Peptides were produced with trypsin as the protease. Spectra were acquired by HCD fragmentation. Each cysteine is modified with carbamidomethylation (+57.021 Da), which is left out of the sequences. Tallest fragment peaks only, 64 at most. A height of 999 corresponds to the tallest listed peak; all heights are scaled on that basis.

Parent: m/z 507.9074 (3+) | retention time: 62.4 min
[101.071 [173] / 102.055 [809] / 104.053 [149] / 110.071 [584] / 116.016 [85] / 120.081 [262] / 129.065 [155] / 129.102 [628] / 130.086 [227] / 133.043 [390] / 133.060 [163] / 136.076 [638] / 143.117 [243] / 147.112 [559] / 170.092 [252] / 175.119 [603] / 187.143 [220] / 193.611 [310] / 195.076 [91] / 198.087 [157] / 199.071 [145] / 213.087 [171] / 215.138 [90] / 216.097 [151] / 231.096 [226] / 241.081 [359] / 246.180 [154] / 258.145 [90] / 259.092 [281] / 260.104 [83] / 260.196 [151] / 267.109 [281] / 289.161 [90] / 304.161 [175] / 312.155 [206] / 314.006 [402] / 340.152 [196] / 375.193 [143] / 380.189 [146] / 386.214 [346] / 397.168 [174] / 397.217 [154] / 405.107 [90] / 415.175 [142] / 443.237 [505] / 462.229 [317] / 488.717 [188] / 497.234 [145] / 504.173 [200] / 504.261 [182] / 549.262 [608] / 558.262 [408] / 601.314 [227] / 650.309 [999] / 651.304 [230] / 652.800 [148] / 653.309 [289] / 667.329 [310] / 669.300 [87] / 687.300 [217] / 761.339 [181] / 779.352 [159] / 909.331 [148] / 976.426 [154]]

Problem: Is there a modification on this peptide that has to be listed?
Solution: No, none.

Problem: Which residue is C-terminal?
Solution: Arginine, written R.

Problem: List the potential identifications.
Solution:
* EEVGINTETSSAER (very strong, 99%)

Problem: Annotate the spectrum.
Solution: a1+ at 102.06 | y1+ at 175.12 | a2+ at 231.10 | b2-H2O+ at 241.08 | b2+ at 259.09 | y2+ at 304.16 | b3-H2O+ at 340.15 | b4-H2O+ at 397.17 | y4+ at 462.23 | y9-H2O++ at 488.72 | y5+ at 549.26 | y6+ at 650.31 | y7-H2O+ at 761.34 | y7+ at 779.35 | y9-H2O+ at 976.43